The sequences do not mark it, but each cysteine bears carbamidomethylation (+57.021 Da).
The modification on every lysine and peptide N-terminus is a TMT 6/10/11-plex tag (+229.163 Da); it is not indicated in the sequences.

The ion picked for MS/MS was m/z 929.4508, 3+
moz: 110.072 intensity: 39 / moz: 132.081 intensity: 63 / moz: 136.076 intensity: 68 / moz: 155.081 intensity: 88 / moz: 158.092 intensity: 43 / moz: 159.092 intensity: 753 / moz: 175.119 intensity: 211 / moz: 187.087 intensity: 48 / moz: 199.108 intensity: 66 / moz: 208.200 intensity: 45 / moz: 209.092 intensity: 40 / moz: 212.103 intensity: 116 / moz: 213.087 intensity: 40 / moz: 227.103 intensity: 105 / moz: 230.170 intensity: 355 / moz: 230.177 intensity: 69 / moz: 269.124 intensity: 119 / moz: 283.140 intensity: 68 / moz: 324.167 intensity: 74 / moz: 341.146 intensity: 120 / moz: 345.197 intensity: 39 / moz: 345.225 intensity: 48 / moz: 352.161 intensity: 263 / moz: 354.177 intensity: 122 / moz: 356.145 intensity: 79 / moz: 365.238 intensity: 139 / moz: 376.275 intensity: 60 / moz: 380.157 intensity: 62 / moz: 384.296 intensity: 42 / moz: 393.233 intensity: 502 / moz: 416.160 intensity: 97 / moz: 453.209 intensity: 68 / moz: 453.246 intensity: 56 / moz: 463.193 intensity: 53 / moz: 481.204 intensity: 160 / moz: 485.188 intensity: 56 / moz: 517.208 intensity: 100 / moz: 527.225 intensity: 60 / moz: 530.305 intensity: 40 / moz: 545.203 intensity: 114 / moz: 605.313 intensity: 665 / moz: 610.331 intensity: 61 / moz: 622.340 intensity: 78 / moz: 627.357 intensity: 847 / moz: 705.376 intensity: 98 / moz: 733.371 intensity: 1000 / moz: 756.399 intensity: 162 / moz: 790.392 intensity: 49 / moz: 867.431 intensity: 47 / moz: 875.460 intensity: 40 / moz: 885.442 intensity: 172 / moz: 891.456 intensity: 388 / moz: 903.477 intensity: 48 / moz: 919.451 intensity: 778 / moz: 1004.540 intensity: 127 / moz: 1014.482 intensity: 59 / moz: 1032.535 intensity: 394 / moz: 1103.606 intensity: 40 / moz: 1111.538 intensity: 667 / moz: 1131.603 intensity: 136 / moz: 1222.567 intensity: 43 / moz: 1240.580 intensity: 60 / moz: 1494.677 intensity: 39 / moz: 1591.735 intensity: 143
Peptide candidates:
1. YPDQWIVPGGGM(ox)EPEEEPGGAAVR (prob. 0.99)
PTMs: oxidation on M12
Calculated mass: 2785.3220 Da
Intensity explained: 87%
Backbone bonds with an ion: 15 of 23
Precursor neutral mass: 2785.331 Da
Matched peaks: 136.08 immonium Y; 155.08 PG internal; 158.09 y1-NH3; 159.09 immonium W; 175.12 y1; 199.11 EP-CO internal; 209.09 EP-H2O internal; 212.10 PGG internal; 213.09 PD internal; 227.10 EP internal; 230.17 whole tag; 269.12 PGGG internal; 283.14 PGGA internal; 341.15 PDQ internal; 345.23 y3; 354.18 PGGAA internal; 356.15 EPE internal; 365.24 a1; 393.23 b1; 416.16 PGGGM(ox) internal; 453.25 PGGAAV internal; 485.19 EPEE internal; 527.23 PDQW internal; 530.31 y6; 545.20 PGGGM(ox)E internal; 605.31 b3; 610.33 y7-NH3; 627.36 y7; 705.38 a4; 733.37 b4; 756.40 y8; 867.43 y9-H2O; 885.44 y9; 891.46 a5; 919.45 b5; 1004.54 a6; 1014.48 y10; 1032.54 b6; 1103.61 a7; 1111.54 y11; 1131.60 b7; 1222.57 y12-H2O; 1240.58 y12; 1494.68 y16-CH4SO; 1591.74 y17-CH4SO

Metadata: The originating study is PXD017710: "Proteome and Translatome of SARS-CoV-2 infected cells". Source species: Homo sapiens. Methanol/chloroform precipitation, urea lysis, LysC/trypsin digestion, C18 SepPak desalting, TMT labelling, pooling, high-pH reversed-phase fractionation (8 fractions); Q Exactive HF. Sample conditions: run type: fraction series; material: cells; fraction: 3. The digesting enzyme was trypsin. The instrument in this experiment was Q Exactive HF; ions were fragmented by HCD.